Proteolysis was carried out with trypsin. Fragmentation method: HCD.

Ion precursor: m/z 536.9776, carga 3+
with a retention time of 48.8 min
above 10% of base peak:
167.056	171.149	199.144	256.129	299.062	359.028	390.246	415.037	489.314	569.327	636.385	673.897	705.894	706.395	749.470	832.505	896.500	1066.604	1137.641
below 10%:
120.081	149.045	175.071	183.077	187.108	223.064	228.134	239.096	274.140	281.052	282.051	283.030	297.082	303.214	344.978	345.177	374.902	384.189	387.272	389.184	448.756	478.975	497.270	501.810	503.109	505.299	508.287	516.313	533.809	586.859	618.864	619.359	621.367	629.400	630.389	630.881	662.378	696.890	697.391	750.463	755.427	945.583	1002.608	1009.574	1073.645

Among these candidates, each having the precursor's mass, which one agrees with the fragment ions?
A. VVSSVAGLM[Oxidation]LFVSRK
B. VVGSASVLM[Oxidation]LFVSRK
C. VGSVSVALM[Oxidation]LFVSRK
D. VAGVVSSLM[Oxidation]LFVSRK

Answer A: VVSSVAGLM[Oxidation]LFVSRK. In terms of matched b and y ions, the counts are 17 for A, 12 for B, 10 for C and 11 for D.

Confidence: 0.99
What each peak is:
120.081 immonium F
171.149 a2
175.071 internal SS
187.108 internal VS
199.144 b2
228.134 internal VAG
256.129 internal VSS-H2O
274.140 internal VSS
303.214 y2
345.177 internal SSVA
389.184 internal AGLM[Oxidation]
390.246 y3
448.756 y7(2+)
489.314 y4
501.810 y9-CH4SO(2+)
505.299 y8(2+)
533.809 y9(2+)
569.327 y10(2+)
586.859 y11-CH4SO(2+)
618.864 y11(2+)
619.359 y5-NH3
636.385 y5
662.378 y12(2+)
673.897 y13-CH4SO(2+)
696.890 y13-H2O(2+)
697.391 y13-H2O(2+) 13C
705.894 y13(2+)
706.395 y13(2+) 13C
749.470 y6
755.427 y14(2+)
832.505 y7-CH4SO
896.500 y7
945.583 y8-CH4SO
1002.608 y9-CH4SO
1066.604 y9
1073.645 y10-CH4SO
1137.641 y10